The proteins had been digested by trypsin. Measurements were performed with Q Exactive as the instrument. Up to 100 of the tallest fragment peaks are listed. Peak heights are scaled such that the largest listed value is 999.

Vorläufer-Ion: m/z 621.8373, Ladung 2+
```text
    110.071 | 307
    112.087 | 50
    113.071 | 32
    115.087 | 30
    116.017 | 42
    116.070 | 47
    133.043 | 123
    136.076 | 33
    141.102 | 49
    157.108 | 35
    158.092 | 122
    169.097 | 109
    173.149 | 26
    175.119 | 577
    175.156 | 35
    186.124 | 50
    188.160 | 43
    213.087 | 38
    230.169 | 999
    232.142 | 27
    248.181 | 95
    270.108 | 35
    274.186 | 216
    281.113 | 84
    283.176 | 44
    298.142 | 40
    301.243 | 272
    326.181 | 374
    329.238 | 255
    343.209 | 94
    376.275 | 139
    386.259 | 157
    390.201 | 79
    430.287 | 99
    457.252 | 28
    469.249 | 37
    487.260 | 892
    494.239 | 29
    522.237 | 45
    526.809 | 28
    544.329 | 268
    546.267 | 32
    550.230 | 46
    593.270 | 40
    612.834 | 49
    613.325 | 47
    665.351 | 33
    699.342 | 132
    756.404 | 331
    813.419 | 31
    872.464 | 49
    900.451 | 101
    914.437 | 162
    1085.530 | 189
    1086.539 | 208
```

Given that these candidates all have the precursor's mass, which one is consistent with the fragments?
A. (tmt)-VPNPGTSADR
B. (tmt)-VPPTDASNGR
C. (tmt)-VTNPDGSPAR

Candidate C, (tmt)-VTNPDGSPAR.

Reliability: firm, 99%
Matched peaks:
| m/z | ion |
|---|---|
| 112.087 | immonium R-NH3 |
| 141.102 | PA-CO internal |
| 157.108 | y(1)-H2O |
| 158.092 | y(1)-NH3 |
| 169.097 | PA internal |
| 175.119 | y(1) |
| 213.087 | PD internal |
| 230.169 | intact tag |
| 270.108 | PDG internal |
| 301.243 | a(1) |
| 326.181 | y(3)-NH3 |
| 329.238 | b(1) |
| 343.209 | y(3) |
| 430.287 | b(2) |
| 469.249 | y(5)-H2O |
| 487.260 | y(5) |
| 544.329 | b(3) |
| 612.834 | p-H2O 2+ |
| 613.325 | p-NH3 2+ |
| 699.342 | y(7) |
| 756.404 | b(5) |
| 813.419 | b(6) |
| 872.464 | a(7) |
| 900.451 | b(7) |
| 914.437 | y(9) |